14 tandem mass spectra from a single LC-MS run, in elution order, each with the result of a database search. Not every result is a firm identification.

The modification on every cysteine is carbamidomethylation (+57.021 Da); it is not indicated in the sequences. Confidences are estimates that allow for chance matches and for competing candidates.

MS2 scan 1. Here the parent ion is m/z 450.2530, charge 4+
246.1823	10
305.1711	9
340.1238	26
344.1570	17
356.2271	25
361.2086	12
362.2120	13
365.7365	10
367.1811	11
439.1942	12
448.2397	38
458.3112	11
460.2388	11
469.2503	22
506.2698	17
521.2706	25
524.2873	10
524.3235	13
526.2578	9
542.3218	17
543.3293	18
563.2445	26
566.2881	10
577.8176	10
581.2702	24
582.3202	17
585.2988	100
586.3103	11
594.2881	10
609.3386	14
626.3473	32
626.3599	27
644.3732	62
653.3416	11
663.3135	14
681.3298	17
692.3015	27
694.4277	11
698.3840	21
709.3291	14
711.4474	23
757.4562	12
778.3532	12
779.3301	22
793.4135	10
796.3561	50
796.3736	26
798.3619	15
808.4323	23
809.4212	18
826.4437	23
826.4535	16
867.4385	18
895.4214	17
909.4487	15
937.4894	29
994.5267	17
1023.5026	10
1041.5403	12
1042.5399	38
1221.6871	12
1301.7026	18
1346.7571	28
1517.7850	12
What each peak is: 246.1823: y2+ +VK | 361.2086: y3+ +D | 448.2397: y4+ +S | 585.2988: y5+ +H | 698.3840: y6+ +L | 826.4437: y7+ +Q | 1041.5403: y9+ +SQ | 521.2706: y9++ | 577.8176: y10++ +I | 543.3293: b5+ | 644.3732: b6+ +T | 757.4562: b7+ +I | 808.4323: y7-H2O+ | 809.4212: y7-NH3+ | 626.3599: b6-H2O+ | 340.1238: HSD internal | 344.1570: SQQ internal | 439.1942: HSDV internal
Possible identities:
#1 KKQTGTISQQLHSDVK, very high, 99%
PTMs: none | Precursor error: +4.7 ppm | Backbone bonds with an ion: 9 of 15 | Organism: Chryseobacterium nematophagum | Neutral mass: 1796.983 Da

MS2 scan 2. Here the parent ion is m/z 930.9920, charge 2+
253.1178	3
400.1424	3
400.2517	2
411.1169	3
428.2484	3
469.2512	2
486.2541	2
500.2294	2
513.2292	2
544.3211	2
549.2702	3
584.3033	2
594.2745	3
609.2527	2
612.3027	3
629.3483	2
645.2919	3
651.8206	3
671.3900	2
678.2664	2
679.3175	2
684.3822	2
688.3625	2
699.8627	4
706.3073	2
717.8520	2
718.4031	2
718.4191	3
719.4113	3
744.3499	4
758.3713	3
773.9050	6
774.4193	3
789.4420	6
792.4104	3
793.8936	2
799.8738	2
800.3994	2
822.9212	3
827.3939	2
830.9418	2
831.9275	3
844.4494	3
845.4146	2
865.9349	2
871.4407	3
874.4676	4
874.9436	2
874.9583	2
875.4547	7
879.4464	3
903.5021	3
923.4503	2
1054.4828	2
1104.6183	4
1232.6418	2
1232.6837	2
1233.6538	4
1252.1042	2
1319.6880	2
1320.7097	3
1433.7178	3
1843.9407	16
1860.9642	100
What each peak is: 718.4031: y6+ | 789.4420: y7+ +A | 903.5021: y8+ +N | 1232.6418: y11+ +ESI | 1319.6880: y12+ +S | 1433.7178: y13+ +N | 773.9050: y14++ +I | 830.9418: y15++ +N | 428.2484: b4+ | 758.3713: b7+ +NSE | 845.4146: b8+ +S | 486.2541: y4-NH3+ | 651.8206: y12-NH3++ | 865.9349: y16-NH3++ | 612.3027: b6-NH3+ | 827.3939: b8-H2O+ | 799.8738: b15-NH3++ | 400.2517: a4+ | 1860.9642: prec+
Possible identities:
#1 ISNINSESINASKQEVK, very high, 99%
PTMs: none | Precursor error: +5.7 ppm | Backbone bonds with an ion: 10 of 16 | Organism: Chryseobacterium nematophagum | Neutral mass: 1859.969 Da

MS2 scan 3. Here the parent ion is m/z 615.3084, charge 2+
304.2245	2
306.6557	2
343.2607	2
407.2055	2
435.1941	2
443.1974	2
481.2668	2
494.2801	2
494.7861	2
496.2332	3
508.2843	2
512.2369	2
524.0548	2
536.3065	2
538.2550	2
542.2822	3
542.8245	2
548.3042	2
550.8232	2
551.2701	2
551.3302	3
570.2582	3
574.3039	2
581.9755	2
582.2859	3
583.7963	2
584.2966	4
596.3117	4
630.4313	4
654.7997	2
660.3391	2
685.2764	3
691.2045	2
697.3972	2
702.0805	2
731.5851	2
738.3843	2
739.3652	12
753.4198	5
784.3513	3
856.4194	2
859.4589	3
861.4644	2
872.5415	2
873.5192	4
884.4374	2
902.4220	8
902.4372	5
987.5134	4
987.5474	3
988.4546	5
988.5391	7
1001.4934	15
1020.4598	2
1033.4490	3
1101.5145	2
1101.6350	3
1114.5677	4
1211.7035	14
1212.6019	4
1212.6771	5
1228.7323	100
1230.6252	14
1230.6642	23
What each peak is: 496.2332: y4+ | 739.3652: y6+ +DK | 902.4220: y7+ +Y | 1001.4934: y8+ +V | 1114.5677: y9+ +I | 443.1974: y7-NH3++
Possible identities:
#1 DIVYDKYDAK, high, 90%
PTMs: none | Precursor error: +3.8 ppm | Backbone bonds with an ion: 5 of 9 | Organism: Chryseobacterium nematophagum | Neutral mass: 1228.602 Da

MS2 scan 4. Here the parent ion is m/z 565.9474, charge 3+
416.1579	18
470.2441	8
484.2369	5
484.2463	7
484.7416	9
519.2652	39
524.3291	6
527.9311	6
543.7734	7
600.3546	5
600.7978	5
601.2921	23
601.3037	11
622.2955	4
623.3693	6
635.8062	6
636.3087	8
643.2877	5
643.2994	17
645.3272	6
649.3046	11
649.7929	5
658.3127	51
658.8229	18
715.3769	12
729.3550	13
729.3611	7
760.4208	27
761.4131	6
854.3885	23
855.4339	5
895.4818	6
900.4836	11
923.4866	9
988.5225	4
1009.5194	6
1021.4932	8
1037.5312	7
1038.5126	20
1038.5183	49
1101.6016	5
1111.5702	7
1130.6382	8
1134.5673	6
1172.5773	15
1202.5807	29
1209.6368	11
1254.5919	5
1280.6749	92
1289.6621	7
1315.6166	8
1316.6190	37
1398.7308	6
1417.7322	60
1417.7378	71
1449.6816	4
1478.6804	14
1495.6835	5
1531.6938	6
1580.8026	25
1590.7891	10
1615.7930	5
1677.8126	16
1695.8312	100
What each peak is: 658.3127: y5+ | 729.3550: y6+ +A | 1209.6368: y10+ | 1280.6749: y11+ +A | 1417.7322: y12+ +H | 1580.8026: y13+ +Y | 416.1579: b3+ +DYH | 643.2994: b5+ +AR | 854.3885: b7+ +PN | 484.2369: b8++ +L | 1038.5126: b9+ +A | 601.2921: b10++ +Y | 1315.6166: b11+ +N | 1478.6804: b12+ +Y | 1021.4932: b9-NH3+ | 649.3046: b11-H2O++ | 649.7929: b11-NH3++ | 1531.6938: b13-H2O+ | 1695.8312: prec+
Possible identities:
#1 DYHARPNLAYNYAK, very high, 99%
PTMs: none | Precursor error: +2.3 ppm | Backbone bonds with an ion: 11 of 13 | Neutral mass: 1694.820 Da

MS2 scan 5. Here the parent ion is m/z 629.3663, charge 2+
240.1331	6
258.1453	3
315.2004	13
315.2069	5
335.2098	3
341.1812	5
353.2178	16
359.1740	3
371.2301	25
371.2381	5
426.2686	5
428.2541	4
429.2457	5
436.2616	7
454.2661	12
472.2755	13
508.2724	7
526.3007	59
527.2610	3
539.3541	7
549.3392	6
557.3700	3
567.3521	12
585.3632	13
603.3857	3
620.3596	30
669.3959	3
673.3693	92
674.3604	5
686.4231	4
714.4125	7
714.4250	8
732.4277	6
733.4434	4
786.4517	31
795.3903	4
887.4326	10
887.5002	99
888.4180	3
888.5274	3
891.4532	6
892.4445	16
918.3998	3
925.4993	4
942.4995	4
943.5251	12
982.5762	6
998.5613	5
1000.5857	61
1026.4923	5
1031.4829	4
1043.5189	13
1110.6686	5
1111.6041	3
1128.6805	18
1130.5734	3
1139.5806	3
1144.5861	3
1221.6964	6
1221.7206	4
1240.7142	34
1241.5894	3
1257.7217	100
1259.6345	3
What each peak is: 315.2004: y3+ +PAK | 429.2457: y4+ +N | 526.3007: y5+ +P | 673.3693: y6+ +F | 786.4517: y7+ +I | 887.5002: y8+ +T | 1000.5857: y9+ +L | 1128.6805: y10+ +K | 258.1453: b2+ +EK | 371.2301: b3+ +L | 472.2755: b4+ +T | 585.3632: b5+ +I | 732.4277: b6+ +F | 943.5251: b8+ +PN | 1111.6041: b10+ +PA | 982.5762: y9-H2O+ | 1110.6686: y10-H2O+ | 240.1331: b2-H2O+ | 353.2178: b3-H2O+ | 454.2661: b4-H2O+ | 567.3521: b5-H2O+ | 714.4125: b6-H2O+ | 557.3700: a5+ | 620.3596: prec-H2O++ | 1257.7217: prec+ | 359.1740: FPN internal
Possible identities:
#1 EKLTIFPNPAK, very high, 99%
PTMs: none | Precursor error: +4.1 ppm | Backbone bonds with an ion: 9 of 10 | Neutral mass: 1256.718 Da

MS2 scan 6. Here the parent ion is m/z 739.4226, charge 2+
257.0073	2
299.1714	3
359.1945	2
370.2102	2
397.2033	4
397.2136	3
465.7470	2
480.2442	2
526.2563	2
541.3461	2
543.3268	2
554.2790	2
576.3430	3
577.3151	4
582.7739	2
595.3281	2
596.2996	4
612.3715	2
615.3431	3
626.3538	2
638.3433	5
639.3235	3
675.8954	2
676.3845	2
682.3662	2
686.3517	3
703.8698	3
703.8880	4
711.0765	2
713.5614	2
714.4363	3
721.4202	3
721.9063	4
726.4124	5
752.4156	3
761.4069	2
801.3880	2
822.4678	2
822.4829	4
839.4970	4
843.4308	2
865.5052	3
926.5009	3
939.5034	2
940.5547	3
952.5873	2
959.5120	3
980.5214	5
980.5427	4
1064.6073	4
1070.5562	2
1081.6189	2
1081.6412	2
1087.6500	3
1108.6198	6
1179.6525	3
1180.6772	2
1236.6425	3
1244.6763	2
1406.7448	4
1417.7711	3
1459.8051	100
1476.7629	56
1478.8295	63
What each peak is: 397.2033: y3+ +YSK | 526.2563: y4+ +E | 639.3235: y5+ +L | 752.4156: y6+ +I | 865.5052: y7+ +I | 980.5214: y8+ +D | 1108.6198: y9+ +K | 1179.6525: y10+ +A | 299.1714: b3+ +QGI | 370.2102: b4+ +A | 726.4124: b7+ +KDI | 839.4970: b8+ +I | 952.5873: b9+ +L | 1081.6189: b10+ +E | 1244.6763: b11+ +Y | 595.3281: b6-H2O+ | 596.2996: b6-NH3+ | 822.4678: b8-NH3+ | 1064.6073: b10-NH3+
Possible identities:
#1 QGIAKDIILEYSK, very high, 99%
PTMs: none | Precursor error: +8.0 ppm | Backbone bonds with an ion: 9 of 12 | Organism: Chryseobacterium nematophagum | Neutral mass: 1476.831 Da

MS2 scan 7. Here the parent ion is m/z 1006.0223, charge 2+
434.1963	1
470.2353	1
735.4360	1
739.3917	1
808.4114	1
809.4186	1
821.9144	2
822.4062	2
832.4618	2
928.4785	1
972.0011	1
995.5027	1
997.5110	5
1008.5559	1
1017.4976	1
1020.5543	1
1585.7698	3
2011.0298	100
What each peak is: 808.4114: y6+ | 1585.7698: y12+ | 832.4618: b8+ | 995.5027: b9+ +Y | 997.5110: prec-NH3++ | 2011.0298: prec+
Possible identities:
#1 AALLGYKDYAHYVLEER, high, 90%
PTMs: none | Precursor error: +4.5 ppm | Backbone bonds with an ion: 4 of 16 | Organism: Chryseobacterium nematophagum | Neutral mass: 2010.030 Da

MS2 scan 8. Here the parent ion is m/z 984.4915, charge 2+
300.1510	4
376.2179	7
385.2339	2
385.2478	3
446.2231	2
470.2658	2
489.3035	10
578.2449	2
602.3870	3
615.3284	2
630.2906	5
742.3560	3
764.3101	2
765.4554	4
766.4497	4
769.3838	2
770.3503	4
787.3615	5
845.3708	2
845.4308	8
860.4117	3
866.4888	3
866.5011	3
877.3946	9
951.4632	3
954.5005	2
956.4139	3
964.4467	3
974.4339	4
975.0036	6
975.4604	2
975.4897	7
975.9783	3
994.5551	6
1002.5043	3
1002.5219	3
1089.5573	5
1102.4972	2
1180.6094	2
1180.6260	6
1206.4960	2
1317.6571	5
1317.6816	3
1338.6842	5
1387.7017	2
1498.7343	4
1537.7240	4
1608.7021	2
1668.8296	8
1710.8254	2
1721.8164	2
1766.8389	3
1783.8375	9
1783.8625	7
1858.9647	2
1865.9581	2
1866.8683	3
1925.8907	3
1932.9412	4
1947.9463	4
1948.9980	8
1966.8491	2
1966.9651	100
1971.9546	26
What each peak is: 376.2179: y3+ +TQK | 489.3035: y4+ +L | 602.3870: y5+ +L | 765.4554: y6+ +Y | 866.5011: y7+ +T | 994.5551: y8+ +Q | 1180.6260: y10+ +GE | 1338.6842: y12+ +GT | 1498.7343: y13+ +C | 1668.8296: y15+ +LG | 1783.8625: y16+ +D | 300.1510: b3+ +AID | 470.2658: b5+ +LG | 630.2906: b6+ +C | 845.3708: b9+ +GTG | 974.4339: b10+ +E | 1102.4972: b11+ +Q | 1537.7240: y14-H2O+ | 769.3838: y14-H2O++ | 1766.8389: y16-NH3+ | 770.3503: b8-H2O+ | 956.4139: b10-H2O+ | 975.4897: prec-H2O++ | 975.9783: prec-NH3++
Possible identities:
#1 AIDLGCGTGEQTYLLTQK, very high, 99%
PTMs: only the fixed ones | Precursor error: +0.7 ppm | Backbone bonds with an ion: 12 of 17 | Organism: Chryseobacterium nematophagum | Neutral mass: 1966.968 Da

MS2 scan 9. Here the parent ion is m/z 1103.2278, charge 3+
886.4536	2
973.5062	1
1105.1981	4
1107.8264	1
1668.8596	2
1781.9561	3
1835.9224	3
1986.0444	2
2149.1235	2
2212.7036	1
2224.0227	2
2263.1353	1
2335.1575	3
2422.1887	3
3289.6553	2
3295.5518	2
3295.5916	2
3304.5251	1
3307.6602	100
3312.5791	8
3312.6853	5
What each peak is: 886.4536: y8+ | 973.5062: y9+ +S | 1835.9224: y17+ | 1668.8596: b15+ | 1781.9561: b16+ +L | 1986.0444: b18+ +GF | 2149.1235: b19+ +Y | 2335.1575: b21+ +DA | 2422.1887: b22+ +S | 3307.6602: prec+
Possible identities:
#1 IADHLQKESISSYPVLGFYDASPENTQVAK, low, 60%
#2 another sequence or form, low, 40%
Neutral mass: 3306.662 Da

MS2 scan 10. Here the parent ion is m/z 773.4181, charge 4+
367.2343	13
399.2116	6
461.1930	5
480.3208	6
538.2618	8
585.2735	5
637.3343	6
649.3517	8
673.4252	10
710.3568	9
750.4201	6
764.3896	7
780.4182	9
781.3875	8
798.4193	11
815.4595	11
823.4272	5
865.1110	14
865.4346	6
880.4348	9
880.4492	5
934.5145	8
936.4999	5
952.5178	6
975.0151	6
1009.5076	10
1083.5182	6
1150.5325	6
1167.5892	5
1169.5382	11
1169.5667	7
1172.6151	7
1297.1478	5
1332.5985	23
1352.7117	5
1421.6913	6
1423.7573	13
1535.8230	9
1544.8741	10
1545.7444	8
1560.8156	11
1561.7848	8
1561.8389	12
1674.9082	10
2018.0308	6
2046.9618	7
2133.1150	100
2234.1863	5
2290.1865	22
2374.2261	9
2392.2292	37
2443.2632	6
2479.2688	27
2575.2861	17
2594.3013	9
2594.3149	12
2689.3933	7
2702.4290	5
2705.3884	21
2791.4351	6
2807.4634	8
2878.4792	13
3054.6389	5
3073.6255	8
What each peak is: 815.4595: y8+ | 952.5178: y9+ +H | 1352.7117: y13+ | 1423.7573: y14+ +A | 1560.8156: y15+ +H | 975.0151: y18++ +QFL | 2133.1150: y20+ +PS | 2234.1863: y21+ +T | 764.3896: y22+++ +G | 2392.2292: y23+ +T | 2479.2688: y24+ +S | 1297.1478: y25++ +N | 865.1110: y25+++ | 2807.4634: y27+ +TL | 936.4999: y27+++ | 2878.4792: y28+ +A | 934.5145: y9-H2O+ | 2018.0308: y19-H2O+ | 1009.5076: y19-H2O++ | 2374.2261: y23-H2O+ | 2575.2861: y25-H2O+ | 2689.3933: y26-NH3+ | 367.2343: b4-H2O+ | 480.3208: b5-H2O+
Possible identities:
#1 IVATLNSTGTPSQFLHASEAIHGDLGVVQK, high, 90%
PTMs: none | Precursor error: +9.3 ppm | Backbone bonds with an ion: 14 of 29 | Neutral mass: 3089.643 Da

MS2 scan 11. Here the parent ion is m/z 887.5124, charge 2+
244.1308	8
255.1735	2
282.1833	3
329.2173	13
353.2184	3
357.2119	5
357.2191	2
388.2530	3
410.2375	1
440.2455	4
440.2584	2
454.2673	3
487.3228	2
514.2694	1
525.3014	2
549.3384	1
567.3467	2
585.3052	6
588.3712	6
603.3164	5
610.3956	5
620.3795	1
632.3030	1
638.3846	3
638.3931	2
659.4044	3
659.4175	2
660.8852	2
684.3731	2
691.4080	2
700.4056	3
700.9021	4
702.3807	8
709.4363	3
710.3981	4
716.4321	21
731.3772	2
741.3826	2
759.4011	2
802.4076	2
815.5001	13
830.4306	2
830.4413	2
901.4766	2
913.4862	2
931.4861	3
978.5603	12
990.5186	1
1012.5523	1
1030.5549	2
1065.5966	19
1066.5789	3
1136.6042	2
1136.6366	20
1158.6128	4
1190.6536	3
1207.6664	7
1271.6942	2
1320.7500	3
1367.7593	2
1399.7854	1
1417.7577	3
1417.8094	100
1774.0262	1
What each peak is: 388.2530: y3+ +QLK | 487.3228: y4+ +V | 588.3712: y5+ +T | 659.4044: y6+ +A | 716.4321: y7+ +G | 815.5001: y8+ +V | 978.5603: y9+ +Y | 1065.5966: y10+ +S | 1136.6366: y11+ +A | 1207.6664: y12+ +A | 1320.7500: y13+ +L | 660.8852: y13++ | 1417.8094: y14+ +P | 244.1308: b3+ +SVG | 357.2119: b4+ +I | 454.2673: b5+ +P | 567.3467: b6+ +L | 638.3846: b7+ +A | 709.4363: b8+ +A | 1190.6536: y12-NH3+ | 1399.7854: y14-H2O+ | 700.4056: y14-H2O++ | 700.9021: y14-NH3++ | 549.3384: b6-H2O+ | 620.3795: b7-H2O+ | 691.4080: b8-H2O+ | 329.2173: a4+ | 610.3956: a7+ | 282.1833: PLA internal | 353.2184: PLAA internal | 603.3164: PLAASY internal
Possible identities:
#1 SVGIPLAASYVGATVQLK, very high, 99%
PTMs: none | Precursor error: +3.7 ppm | Backbone bonds with an ion: 13 of 17 | Organism: Chryseobacterium nematophagum | Neutral mass: 1773.010 Da

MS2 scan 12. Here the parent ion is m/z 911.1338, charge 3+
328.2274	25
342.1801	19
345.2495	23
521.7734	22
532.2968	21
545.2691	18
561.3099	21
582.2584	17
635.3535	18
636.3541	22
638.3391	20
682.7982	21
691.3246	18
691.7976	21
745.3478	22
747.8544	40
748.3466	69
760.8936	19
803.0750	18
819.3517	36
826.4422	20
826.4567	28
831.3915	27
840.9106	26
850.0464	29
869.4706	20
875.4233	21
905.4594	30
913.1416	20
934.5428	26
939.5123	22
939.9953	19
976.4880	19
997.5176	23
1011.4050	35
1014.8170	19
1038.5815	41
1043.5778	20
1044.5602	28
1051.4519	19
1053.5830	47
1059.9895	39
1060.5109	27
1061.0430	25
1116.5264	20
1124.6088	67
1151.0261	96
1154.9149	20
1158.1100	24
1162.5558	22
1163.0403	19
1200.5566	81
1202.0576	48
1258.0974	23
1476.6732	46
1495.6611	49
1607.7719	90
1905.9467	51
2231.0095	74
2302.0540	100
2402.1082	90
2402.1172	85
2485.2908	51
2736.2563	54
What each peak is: 826.4422: y7+ | 939.5123: y8+ +L | 1053.5830: y9+ +N | 1124.6088: y10+ +A | 747.8544: b13++ | 1607.7719: b14+ +L | 1905.9467: b17+ +ANL | 682.7982: b12-NH3++ | 1476.6732: b13-H2O+ | 831.3915: b15-NH3++ | 905.4594: prec-NH3+++
Possible identities:
#1 SVM(ox)RGETPENTYILANLFFLTGNK, low, 60%
#2 another sequence or form, low, 40%
Neutral mass: 2730.380 Da

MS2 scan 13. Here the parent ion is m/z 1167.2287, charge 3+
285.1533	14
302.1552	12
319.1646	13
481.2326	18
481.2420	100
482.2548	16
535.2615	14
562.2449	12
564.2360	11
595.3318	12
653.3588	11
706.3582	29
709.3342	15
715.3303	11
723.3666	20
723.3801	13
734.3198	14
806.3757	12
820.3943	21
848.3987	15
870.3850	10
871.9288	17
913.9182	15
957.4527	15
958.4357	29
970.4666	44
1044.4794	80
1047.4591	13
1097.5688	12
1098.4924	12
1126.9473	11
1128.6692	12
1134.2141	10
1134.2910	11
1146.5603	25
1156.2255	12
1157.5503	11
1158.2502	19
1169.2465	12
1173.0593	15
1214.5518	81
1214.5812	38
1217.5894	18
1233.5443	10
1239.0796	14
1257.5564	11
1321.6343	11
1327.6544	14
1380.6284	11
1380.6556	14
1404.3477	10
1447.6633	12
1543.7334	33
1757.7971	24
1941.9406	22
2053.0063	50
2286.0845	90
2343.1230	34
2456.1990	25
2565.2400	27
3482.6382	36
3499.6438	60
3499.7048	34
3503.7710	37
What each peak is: 481.2420: y4+ | 723.3666: y6+ +EI | 957.4527: y8+ +SM(ox) | 1044.4794: y9+ +S | 1157.5503: y10+ +L | 1214.5812: y11+ +G | 1327.6544: y12+ +L | 871.9288: y16++ | 2053.0063: y18+ +YF | 2565.2400: y23+ | 535.2615: b5+ | 820.3943: b8+ +GLD | 1233.5443: b12+ | 1447.6633: b14+ +TI | 1757.7971: b16+ +YF | 2286.0845: b21+ | 2343.1230: b22+ +G | 2456.1990: b23+ +L | 3499.6438: prec+
Possible identities:
#1 SYVGQGLDDPNSTIYFSISQLGLSSM(ox)EIYGNK, high, 90%
PTMs: oxidation on M26 | Precursor error: +4.1 ppm | Backbone bonds with an ion: 13 of 31 | Neutral mass: 3498.664 Da

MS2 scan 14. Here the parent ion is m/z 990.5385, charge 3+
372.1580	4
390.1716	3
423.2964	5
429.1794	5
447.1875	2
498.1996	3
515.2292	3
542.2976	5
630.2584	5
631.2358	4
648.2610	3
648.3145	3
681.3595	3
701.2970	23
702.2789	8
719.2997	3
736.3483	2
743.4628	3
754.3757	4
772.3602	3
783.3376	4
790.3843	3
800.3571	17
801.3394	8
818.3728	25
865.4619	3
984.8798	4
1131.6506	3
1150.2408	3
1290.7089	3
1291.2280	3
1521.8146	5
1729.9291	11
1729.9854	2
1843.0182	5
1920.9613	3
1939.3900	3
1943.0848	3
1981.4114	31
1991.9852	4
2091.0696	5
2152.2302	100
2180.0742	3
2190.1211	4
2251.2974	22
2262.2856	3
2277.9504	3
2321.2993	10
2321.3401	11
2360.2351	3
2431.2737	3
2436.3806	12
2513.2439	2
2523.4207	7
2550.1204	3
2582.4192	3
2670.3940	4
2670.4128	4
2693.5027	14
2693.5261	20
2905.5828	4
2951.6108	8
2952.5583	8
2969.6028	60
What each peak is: 743.4628: y7+ | 1729.9291: y16+ | 865.4619: y16++ | 1843.0182: y17+ +L | 2152.2302: y20+ +PIV | 2251.2974: y21+ +V | 2436.3806: y23+ +NA | 2523.4207: y24+ +S | 1290.7089: y25++ +G | 2693.5027: y26+ +L | 390.1716: b3+ +EM(ox)L | 447.1875: b4+ +G | 648.2610: b6+ +SN | 719.2997: b7+ +A | 818.3728: b8+ +V | 372.1580: b3-H2O+ | 429.1794: b4-H2O+ | 630.2584: b6-H2O+ | 631.2358: b6-NH3+ | 701.2970: b7-H2O+ | 702.2789: b7-NH3+ | 754.3757: b8-CH4SO+ | 800.3571: b8-H2O+ | 801.3394: b8-NH3+ | 423.2964: PIVL internal
Possible identities:
#1 EM(ox)LGSNAVPIVLPIGAEEDFKGVVDLIK, high, 90%
PTMs: oxidation on M2 | Precursor error: +3.6 ppm | Backbone bonds with an ion: 10 of 27 | Organism: Chryseobacterium nematophagum | Neutral mass: 2968.594 Da

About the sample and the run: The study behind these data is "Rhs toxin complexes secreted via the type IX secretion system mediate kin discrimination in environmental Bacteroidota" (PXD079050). Sample: Chryseobacterium nematophagum. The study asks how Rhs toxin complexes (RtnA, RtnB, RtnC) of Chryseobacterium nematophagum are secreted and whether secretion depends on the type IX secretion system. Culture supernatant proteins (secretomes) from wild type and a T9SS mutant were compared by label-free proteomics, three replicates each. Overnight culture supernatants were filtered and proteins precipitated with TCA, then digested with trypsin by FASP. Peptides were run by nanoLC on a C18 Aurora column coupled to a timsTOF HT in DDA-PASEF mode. Sample details: material: culture supernatant (secreted proteins); genotype: wild type; time: overnight culture; extract: TCA precipitation. Proteolytic enzyme: trypsin. Spectra were acquired on timsTOF HT.